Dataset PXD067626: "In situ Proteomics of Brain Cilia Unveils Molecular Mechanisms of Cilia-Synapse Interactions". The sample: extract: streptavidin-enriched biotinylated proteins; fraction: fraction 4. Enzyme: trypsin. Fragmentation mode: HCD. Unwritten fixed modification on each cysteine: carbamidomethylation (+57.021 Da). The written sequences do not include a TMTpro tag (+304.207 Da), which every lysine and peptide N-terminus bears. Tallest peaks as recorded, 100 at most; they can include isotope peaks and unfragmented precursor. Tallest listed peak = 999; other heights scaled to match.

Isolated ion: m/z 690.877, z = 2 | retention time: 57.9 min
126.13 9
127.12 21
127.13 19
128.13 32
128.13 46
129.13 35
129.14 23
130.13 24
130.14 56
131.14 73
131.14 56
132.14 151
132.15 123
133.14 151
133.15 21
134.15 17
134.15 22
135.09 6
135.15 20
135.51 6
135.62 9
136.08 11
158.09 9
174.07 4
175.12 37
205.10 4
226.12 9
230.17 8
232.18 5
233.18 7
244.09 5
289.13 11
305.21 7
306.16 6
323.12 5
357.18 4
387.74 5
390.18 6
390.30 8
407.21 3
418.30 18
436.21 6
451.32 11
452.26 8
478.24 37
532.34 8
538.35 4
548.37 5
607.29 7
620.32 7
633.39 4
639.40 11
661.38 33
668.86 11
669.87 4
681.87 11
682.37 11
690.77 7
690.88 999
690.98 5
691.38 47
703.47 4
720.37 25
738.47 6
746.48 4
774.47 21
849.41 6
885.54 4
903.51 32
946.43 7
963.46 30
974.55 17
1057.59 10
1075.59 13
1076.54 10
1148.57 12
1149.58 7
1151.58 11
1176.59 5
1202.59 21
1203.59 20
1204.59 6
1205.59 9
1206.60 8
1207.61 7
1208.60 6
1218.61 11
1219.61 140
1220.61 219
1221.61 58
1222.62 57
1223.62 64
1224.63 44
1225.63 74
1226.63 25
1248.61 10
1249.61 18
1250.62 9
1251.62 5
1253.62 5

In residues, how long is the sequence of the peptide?
It has 9 residues.

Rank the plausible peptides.
- LNEIEATMR: 99%

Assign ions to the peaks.
126.13 is reporter ion, 127.12 is reporter ion, 127.13 is reporter ion, 128.13 is reporter ion, 128.13 is reporter ion, 129.13 is reporter ion, 129.14 is reporter ion, 130.13 is reporter ion, 130.14 is reporter ion, 131.14 is reporter ion, 131.14 is reporter ion, 132.14 is reporter ion, 132.15 is reporter ion, 133.14 is reporter ion, 133.15 is reporter ion, 134.15 is reporter ion, 134.15 is reporter ion, 135.15 is reporter ion, 158.09 is y1-NH3, 175.12 is y1, 289.13 is y2-NH3, 305.21 is cleaved tag, 306.16 is y2, 357.18 is int(NEI), 390.18 is y3-NH3, 390.30 is a1, 407.21 is y3, 418.30 is b1, 478.24 is y4, 532.34 is b2, 607.29 is y5, 633.39 is a3, 661.38 is b3, 681.87 is precursor-H2O²⁺, 682.37 is precursor-NH3²⁺, 690.88 is precursor²⁺, 691.38 is precursor²⁺ 13C, 720.37 is y6, 746.48 is a4, 774.47 is b4, 849.41 is y7, 903.51 is b5, 946.43 is y8-NH3, 963.46 is y8, 974.55 is b6, 1057.59 is b7-H2O, 1075.59 is b7

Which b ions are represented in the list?
b1, b2, b3, b4, b5, b6 and b7.

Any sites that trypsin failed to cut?
Zero.

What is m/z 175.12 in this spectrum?
The identity of the m/z 175.12 peak is y1: the last residue (R), charge 1+.